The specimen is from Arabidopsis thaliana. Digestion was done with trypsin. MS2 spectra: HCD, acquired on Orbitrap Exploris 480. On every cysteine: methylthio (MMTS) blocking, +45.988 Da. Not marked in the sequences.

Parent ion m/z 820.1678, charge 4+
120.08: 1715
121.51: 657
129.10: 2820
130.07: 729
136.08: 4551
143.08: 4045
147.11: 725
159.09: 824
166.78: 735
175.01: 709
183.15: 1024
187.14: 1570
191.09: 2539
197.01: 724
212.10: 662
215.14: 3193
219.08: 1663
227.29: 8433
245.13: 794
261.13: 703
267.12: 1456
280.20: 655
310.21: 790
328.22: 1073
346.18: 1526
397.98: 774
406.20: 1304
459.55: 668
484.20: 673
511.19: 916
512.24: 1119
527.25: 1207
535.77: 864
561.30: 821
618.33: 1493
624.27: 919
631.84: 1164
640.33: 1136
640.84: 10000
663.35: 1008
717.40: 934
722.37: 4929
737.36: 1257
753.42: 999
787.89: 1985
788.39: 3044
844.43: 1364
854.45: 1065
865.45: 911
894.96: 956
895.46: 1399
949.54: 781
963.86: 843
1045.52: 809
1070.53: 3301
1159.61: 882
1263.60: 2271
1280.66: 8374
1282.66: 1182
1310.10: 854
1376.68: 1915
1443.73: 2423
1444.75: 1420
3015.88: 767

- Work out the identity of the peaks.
  147.11 = y1+ +K, 561.30 = y5+, 618.33 = y6+ +G, 717.40 = y7+ +V, 854.45 = y8+ +H, 1070.53 = y10+ +TD, 535.77 = y10++, 1280.66 = y12+ +PI, 640.84 = y12++, 1443.73 = y13+ +Y, 722.37 = y13++, 787.89 = y14++ +M, 844.43 = y15++ +L, 894.96 = y16++ +T, 219.08 = b2+ +SM, 511.19 = b4+ +YE, 624.27 = b5+ +L, 737.36 = b6+ +L, 865.45 = b7+ +K, 1263.60 = b11+, 1376.68 = b12+ +L, 129.10 = y1-H2O+, 527.25 = y10-NH3++, 631.84 = y12-H2O++, 191.09 = a2+, 187.14 = int IT-CO, 212.10 = int GGP, 215.14 = int IT, 245.13 = int LM, 261.13 = int YP, 310.21 = int LIT-H2O, 328.22 = int LIT, 346.18 = int TLM, 406.20 = int YEL, 512.24 = int PDGEL, 663.35 = int PITDHV, 136.08 = Imm-Y, 788.39 = y14++ M+1, 895.46 = y16++ M+1

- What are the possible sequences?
  SMYELLKPDGELITLMYPITDHVGGPPYK - 99%

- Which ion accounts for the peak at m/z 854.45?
  The signal at m/z 854.45 corresponds to y8+, namely the last 8 residues (HVGGPPYK), charge 1+.

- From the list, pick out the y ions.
  y1, y5, y6, y7, y8, y10, y12, y13, y14, y15 and y16.